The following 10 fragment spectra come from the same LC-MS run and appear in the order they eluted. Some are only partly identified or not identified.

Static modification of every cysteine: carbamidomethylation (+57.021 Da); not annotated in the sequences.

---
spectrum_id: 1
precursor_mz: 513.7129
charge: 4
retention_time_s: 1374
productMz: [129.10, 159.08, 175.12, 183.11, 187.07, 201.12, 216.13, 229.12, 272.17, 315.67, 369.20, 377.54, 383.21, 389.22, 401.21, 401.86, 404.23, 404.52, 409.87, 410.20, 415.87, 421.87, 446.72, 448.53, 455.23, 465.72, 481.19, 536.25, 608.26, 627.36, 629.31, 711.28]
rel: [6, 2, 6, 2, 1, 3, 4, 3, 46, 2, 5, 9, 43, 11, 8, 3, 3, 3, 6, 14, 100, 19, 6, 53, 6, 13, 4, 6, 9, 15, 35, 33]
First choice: IDASKNEEDEGHSNSS(+79.97)PR
Estimated confidence: toss-up, 50%
Interpreted peaks: 175.12 (y1); 201.12 (a2); 229.12 (b2); 272.17 (y2); 629.31 (b6)

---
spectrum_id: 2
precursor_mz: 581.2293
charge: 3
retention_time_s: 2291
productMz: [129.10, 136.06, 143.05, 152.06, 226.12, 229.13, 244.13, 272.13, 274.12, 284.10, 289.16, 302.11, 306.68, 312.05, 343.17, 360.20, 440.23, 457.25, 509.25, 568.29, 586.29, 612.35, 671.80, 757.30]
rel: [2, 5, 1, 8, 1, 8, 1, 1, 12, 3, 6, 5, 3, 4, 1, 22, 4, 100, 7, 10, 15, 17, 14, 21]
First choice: DWDKES(+79.97)EGEEPAGGR
Estimated confidence: very likely, 90%
Monoisotopic mass: 1740.6628 Da
Error: +1.9 ppm
Share of listed intensity explained: 75%
Bond coverage: 5 of 14
Protein's organism: Mus musculus
Interpreted peaks: 226.12 (internal-PAG); 229.13 (y5++); 244.13 (internal-DK); 272.13 (y3-NH3); 274.12 (a2); 284.10 (b2-H2O); 289.16 (y3); 302.11 (b2); 343.17 (y4-NH3); 360.20 (y4); 440.23 (y5-NH3); 457.25 (y5); 568.29 (y6-H2O); 586.29 (y6); 671.80 (y13-H3PO4++)

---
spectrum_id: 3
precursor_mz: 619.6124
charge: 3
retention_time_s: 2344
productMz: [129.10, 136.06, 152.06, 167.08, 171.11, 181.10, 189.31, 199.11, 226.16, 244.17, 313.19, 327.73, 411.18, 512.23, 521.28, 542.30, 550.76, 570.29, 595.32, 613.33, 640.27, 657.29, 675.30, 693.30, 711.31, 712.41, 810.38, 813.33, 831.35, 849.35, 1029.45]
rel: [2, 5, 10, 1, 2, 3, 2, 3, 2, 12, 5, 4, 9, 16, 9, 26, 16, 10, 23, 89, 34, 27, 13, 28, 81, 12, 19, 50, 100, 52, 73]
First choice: AAMHTYSSPTVATQS(+79.97)PK
Estimated confidence: near certain, 99%
Monoisotopic mass: 1855.8176 Da
Error: -1.2 ppm
Share of listed intensity explained: 75%
Bond coverage: 7 of 16
Protein's organism: Mus musculus
Interpreted peaks: 129.10 (y1-H2O); 171.11 (internal-VA); 181.10 (internal-PT-H2O); 199.11 (internal-PT); 226.16 (y2-H2O); 244.17 (y2); 313.19 (y3-H3PO4); 411.18 (b4); 512.23 (b5); 542.30 (y5-H3PO4); 613.33 (y6-H3PO4); 640.27 (y5); 657.29 (b6-H2O); 675.30 (b6); 693.30 (y6-H2O); 711.31 (y6); 712.41 (y7-H3PO4); 810.38 (y7); 831.35 (b8-H2O); 1029.45 (b10-H2O)

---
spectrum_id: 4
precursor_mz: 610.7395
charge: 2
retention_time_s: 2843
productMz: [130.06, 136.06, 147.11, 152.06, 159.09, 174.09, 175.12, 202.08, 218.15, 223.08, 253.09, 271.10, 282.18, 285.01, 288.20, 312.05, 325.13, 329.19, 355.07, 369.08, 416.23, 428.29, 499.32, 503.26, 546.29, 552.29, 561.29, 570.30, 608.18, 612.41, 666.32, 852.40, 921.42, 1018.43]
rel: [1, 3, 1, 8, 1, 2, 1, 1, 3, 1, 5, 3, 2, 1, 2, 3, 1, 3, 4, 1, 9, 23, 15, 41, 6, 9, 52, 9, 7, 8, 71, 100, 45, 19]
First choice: NSS(+79.97)WYSSGPR
Estimated confidence: near certain, 98%
Monoisotopic mass: 1219.4659 Da
Error: -1.2 ppm
Share of listed intensity explained: 60%
Bond coverage: 7 of 9
Protein's organism: Mus musculus
Interpreted peaks: 159.09 (imm(W)); 174.09 (a2); 175.12 (y1); 202.08 (b2); 271.10 (b3-H3PO4); 329.19 (y3); 369.08 (b3); 416.23 (y4); 503.26 (y5); 666.32 (y6); 852.40 (y7); 921.42 (y8-H3PO4)

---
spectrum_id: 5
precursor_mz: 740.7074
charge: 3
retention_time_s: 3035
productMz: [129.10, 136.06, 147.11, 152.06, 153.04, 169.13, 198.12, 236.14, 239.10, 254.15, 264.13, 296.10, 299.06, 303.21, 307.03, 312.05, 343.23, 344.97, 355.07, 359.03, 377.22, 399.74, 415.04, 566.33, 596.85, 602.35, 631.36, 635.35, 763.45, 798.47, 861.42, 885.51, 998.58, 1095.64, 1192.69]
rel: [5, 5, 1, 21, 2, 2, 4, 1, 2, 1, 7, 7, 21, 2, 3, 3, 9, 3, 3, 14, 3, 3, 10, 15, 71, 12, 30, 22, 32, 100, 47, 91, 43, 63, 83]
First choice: KS(+79.97)PSGPVKS(+79.97)PPLSPVGTTPVK
Estimated confidence: very likely, 95%
Monoisotopic mass: 2219.1004 Da
Error: -0.0 ppm
Share of listed intensity explained: 87%
Bond coverage: 10 of 20
Protein's organism: Mus musculus
Interpreted peaks: 129.10 (y1-H2O); 147.11 (y1); 198.12 (b2-H3PO4); 254.15 (internal-GPV); 296.10 (b2); 343.23 (y3); 399.74 (y8++); 566.33 (internal-PSGPVK); 596.85 (y12++); 602.35 (y6); 631.36 (y13-H3PO4++); 635.35 (b7-H3PO4); 763.45 (b8-H3PO4); 798.47 (y8); 861.42 (b8); 885.51 (y9); 998.58 (y10); 1095.64 (y11); 1192.69 (y12)

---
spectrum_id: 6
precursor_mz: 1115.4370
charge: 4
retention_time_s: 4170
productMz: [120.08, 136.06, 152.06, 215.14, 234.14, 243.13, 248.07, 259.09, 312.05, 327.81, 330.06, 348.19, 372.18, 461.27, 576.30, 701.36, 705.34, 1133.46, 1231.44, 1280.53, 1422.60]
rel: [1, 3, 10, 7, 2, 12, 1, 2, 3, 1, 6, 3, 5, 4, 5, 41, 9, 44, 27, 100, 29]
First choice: IEEPVSMEMDNHLSDKDESCYDNAEAAFS(+79.97)DDEEDLNSK
Estimated confidence: very likely, 90%
Monoisotopic mass: 4457.7295 Da
Error: -2.4 ppm
Share of listed intensity explained: 79%
Bond coverage: 8 of 37
Protein's organism: Mus musculus
Interpreted peaks: 120.08 (imm(F)); 215.14 (a2); 234.14 (y2); 243.13 (b2); 259.09 (internal-EE); 348.19 (y3); 372.18 (b3); 461.27 (y4); 576.30 (y5); 705.34 (y6); 1133.46 (y10-H3PO4); 1231.44 (y10); 1280.53 (y11-H3PO4); 1422.60 (y13-H3PO4)

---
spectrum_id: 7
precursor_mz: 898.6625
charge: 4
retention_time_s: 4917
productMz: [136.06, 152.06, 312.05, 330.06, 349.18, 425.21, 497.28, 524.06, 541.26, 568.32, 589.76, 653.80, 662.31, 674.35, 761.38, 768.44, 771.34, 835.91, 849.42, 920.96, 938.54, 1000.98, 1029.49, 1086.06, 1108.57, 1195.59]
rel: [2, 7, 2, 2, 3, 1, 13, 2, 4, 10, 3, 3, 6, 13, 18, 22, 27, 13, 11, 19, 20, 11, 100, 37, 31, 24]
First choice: SSHYGGS(+79.97)LPNVNQIGCGLAEFQSPLHSPLDSSR
Estimated confidence: long shot, 30%
Next best: SS(+79.97)HYGGSLPNVNQIGCGLAEFQSPLHSPLDSSR, long shot, 30%; S(+79.97)SHYGGSLPNVNQIGCGLAEFQSPLHSPLDSSR, long shot, 30%
These differ only in where the modification sits.
Protein's organism: Mus musculus
Interpreted peaks, taking the likeliest candidate: 349.18 (y3); 425.21 (internal-PNVN); 541.26 (b11-H3PO4++); 662.31 (b13-H3PO4++); 674.35 (y6); 761.38 (y7); 771.34 (b8-H3PO4); 835.91 (y15++); 920.96 (y17++); 1000.98 (y18++); 1029.49 (y19++); 1108.57 (y10)

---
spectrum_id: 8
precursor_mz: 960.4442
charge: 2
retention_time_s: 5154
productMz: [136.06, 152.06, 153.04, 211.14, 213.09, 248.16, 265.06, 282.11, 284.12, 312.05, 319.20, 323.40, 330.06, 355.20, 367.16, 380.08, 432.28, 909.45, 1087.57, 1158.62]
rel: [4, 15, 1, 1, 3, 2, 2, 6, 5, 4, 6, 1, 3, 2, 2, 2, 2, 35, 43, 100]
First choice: S(+79.97)PDPDAVADSGPLWLATK
Estimated confidence: very likely, 90%
Monoisotopic mass: 1918.8714 Da
Error: +1.3 ppm
Share of listed intensity explained: 73%
Bond coverage: 7 of 17
Protein's organism: Mus musculus
Interpreted peaks: 211.14 (internal-PL); 213.09 (internal-PD); 248.16 (y2); 265.06 (b2); 282.11 (b3-H3PO4); 284.12 (internal-PDA); 319.20 (y3); 355.20 (internal-SGPL); 380.08 (b3); 432.28 (y4); 1087.57 (y10); 1158.62 (y11)

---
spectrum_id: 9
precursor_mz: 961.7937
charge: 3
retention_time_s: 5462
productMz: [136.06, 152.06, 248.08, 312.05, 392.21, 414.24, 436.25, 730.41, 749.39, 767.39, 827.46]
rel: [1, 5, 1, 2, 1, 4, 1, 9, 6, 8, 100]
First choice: TEAVS(+79.97)PTVSQLSAVFENSEPPGALTSGK
Estimated confidence: toss-up, 40%
Next best: TEAVSPTVSQLS(+79.97)AVFENSEPPGALTSGK, long shot, 5%
These differ only in where the modification sits.
Interpreted peaks, taking the likeliest candidate: 392.21 (y4); 414.24 (y9++); 436.25 (internal-PPGAL); 730.41 (y8); 767.39 (b8-H3PO4); 827.46 (y9)

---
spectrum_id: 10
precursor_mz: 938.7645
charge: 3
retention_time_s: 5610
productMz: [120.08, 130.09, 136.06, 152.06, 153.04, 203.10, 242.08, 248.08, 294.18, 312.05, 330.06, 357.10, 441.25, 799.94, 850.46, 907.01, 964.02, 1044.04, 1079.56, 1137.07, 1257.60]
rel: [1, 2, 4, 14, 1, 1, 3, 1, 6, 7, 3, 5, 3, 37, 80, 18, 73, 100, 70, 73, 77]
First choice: TTS(+79.97)GDDACNLTSFRPATLTVANFFK
Estimated confidence: very likely, 90%
Monoisotopic mass: 2813.2732 Da
Error: -0.5 ppm
Share of listed intensity explained: 93%
Bond coverage: 10 of 24
Protein's organism: Mus musculus
Interpreted peaks: 120.08 (imm(F)); 130.09 (y1-NH3); 203.10 (b2); 294.18 (y2); 441.25 (y3); 799.94 (y14++); 850.46 (y15++); 907.01 (y16++); 964.02 (y17++); 1044.04 (y18++); 1079.56 (y19++); 1137.07 (y20++); 1257.60 (y23-H3PO4++)

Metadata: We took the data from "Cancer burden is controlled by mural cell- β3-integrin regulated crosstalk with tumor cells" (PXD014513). The sample was obtained from Mus musculus. Lysis in 8 M urea, dilution to 2 M with HEPES, trypsin digestion, Oasis-HLB desalting, TiO2 phosphopeptide enrichment; LC-MS/MS on Q Exactive Plus. Experimental condition: extract: TiO2 phosphopeptide enrichment. enzyme=trypsin. Data acquired on Q Exactive Plus.